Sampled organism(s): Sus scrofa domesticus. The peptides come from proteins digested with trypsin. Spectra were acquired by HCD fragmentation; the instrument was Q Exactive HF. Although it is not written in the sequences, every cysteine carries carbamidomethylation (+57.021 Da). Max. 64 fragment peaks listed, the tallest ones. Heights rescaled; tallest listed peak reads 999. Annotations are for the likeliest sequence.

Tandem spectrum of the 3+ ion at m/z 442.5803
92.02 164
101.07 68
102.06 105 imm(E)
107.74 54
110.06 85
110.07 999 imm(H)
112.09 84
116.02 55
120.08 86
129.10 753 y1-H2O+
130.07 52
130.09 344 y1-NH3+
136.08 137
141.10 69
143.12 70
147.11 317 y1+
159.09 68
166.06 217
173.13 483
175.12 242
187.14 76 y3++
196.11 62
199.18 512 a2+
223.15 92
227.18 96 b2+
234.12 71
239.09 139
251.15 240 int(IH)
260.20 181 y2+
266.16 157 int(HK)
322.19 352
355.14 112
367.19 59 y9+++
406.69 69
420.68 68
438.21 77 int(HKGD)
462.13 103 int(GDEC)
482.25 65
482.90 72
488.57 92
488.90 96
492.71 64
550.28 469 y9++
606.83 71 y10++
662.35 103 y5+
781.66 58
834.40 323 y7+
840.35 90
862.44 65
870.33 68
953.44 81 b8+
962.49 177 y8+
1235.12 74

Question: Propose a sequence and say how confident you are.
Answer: IIHKGDECILK
Match probability: 0.99